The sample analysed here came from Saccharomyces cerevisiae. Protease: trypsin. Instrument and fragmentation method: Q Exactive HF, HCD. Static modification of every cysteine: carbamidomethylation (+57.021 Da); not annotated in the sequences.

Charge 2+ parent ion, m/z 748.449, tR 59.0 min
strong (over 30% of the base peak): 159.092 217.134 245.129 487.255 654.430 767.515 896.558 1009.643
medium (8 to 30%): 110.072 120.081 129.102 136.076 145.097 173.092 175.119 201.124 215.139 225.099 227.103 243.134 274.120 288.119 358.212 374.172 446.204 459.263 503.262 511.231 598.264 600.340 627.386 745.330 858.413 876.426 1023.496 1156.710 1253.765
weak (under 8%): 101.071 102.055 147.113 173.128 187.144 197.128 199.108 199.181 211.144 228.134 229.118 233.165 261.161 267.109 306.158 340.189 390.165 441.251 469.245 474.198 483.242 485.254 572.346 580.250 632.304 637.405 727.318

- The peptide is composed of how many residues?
  It has 13 residues.

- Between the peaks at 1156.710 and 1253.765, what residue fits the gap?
  A gap of 97.055 fits proline (P), residue mass 97.053.

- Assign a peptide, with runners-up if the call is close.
  1. IEPFLEIPVGIIR, firm

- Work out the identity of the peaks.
  - imm E, 102.055
- imm F, 120.081
- y_1, 175.119
- internal PV, 197.128
- internal EP-CO, 199.108
- internal IP, 211.144
- a_2, 215.139
- internal PF-CO, 217.134
- internal EP, 227.103
- internal FL-CO, 233.165
- b_2, 243.134
- internal PF, 245.129
- internal FL, 261.161
- b_3, 340.189
- internal PFL, 358.212
- internal EPF, 374.172
- a_4, 459.263
- b_4-H2O, 469.245
- b_4, 487.255
- a_5, 572.346
- b_5, 600.340
- y_11++, 627.386
- y_6-NH3, 637.405
- y_6, 654.430
- y_7, 767.515
- y_8, 896.558
- y_9, 1009.643
- y_10, 1156.710
- y_11, 1253.765